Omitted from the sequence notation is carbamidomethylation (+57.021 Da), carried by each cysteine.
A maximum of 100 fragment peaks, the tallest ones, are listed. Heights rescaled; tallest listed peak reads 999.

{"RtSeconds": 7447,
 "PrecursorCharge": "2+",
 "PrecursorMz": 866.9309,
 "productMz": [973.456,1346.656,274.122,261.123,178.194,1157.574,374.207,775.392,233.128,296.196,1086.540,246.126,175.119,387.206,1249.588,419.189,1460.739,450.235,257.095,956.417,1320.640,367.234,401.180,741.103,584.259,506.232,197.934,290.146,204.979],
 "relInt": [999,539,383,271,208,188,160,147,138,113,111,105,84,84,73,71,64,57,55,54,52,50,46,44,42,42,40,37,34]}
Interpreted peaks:
175.119 → y1 +R
290.146 → y2 +D
419.189 → y3 +E
973.456 → y8
1086.540 → y9 +I
1346.656 → y11 +PY
274.122 → b2 +LC
387.206 → b3 +L
401.180 → y3-H2O
246.126 → a2
233.128 → int PY-CO
261.123 → int PY
374.207 → int LPY
Candidates, best first: {"LCLPYIPQLTDEDR": 0.99}
Formula: C76H121N19O25S
Calculated monoisotopic mass: 1731.8502 Da
Precursor error: -1.7 ppm
Explained intensity: 71%
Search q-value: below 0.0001
Source protein: Protein EFR3 homolog B (EFR3B, Q9Y2G0)
Protein positions: 674-687
Observed mass: 1731.847 Da
Order taken from the database: L1-C2, P4-Y5, P7-D11

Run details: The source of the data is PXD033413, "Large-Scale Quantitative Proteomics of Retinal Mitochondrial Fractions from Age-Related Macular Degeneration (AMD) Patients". Sample from Homo sapiens. Recorded for this sample: material: retinal pigment epithelium, organelle-enriched fraction; clinical group: early AMD (Minnesota Grading System stage 2). The peptides result from digestion with trypsin. The experiment used Orbitrap Fusion Lumos as its mass spectrometer.